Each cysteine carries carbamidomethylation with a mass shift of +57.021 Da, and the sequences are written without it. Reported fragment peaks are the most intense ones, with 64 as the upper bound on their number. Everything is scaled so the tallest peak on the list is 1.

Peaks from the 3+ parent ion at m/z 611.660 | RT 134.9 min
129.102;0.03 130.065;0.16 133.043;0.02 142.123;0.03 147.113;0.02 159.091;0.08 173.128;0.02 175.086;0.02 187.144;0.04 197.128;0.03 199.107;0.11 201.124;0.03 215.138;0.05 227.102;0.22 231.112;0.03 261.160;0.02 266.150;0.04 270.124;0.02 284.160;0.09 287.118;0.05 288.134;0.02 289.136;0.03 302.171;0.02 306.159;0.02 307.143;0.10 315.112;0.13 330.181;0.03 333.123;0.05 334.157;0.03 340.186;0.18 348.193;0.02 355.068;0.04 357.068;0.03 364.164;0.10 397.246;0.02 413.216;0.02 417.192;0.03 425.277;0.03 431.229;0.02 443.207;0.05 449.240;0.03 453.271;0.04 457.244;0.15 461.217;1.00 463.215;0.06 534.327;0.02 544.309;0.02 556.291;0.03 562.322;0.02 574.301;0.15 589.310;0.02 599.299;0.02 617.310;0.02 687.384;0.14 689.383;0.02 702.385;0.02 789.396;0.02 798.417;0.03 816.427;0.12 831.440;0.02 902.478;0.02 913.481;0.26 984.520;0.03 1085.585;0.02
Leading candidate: LTSLFWTAPELLPGCK
Probability: 99%
Modifications: only the fixed ones
Molecular formula: C86H133N19O23S
Monoisotopic mass: 1831.9542 Da
Backbone bonds with an ion: 12 of 15
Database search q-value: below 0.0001
Source protein: Guanylate cyclase (MEDL_20073, A0A8S3RGD5)
Organism: Mytilus edulis
Measured neutral mass: 1831.958 Da
Ions assigned:
129.102,y1-H2O
133.043,imm C(cam)
147.113,y1
159.091,imm W
173.128,internal SL-CO
187.144,a2
197.128,b2-H2O
199.107,internal PE-CO
201.124,internal SL
215.138,b2
227.102,internal PE
231.112,y4(2+)
261.160,internal LF
270.124,internal WT-H2O
284.160,b3-H2O
288.134,internal WT
302.171,b3
306.159,internal FW-CO
307.143,y2
315.112,internal PGC
330.181,internal SLF-H2O
334.157,internal FW
340.186,internal PEL
348.193,internal SLF
364.164,y3
397.246,b4-H2O
443.207,y4-H2O
449.240,internal TSLF
453.271,internal PELL
457.244,y8(2+)
461.217,y4
534.327,a5
544.309,b5-H2O
562.322,b5
574.301,y5
687.384,y6
798.417,y7-H2O
816.427,y7
831.440,b7-H2O
902.478,b8-H2O
913.481,y8
984.520,y9

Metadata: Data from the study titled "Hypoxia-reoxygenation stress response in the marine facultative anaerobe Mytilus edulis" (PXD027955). Biological source: Mytilus edulis. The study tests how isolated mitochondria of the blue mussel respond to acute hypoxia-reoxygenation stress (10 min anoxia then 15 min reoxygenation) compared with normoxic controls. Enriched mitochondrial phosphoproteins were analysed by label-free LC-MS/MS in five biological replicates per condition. Sample details: material: digestive gland mitochondria; extract: phosphoprotein enrichment; treatment: hypoxia-reoxygenation (10 min anoxia, 15 min reoxygenation). Cleavage enzyme: trypsin. What were the spectra measured on? Q Exactive.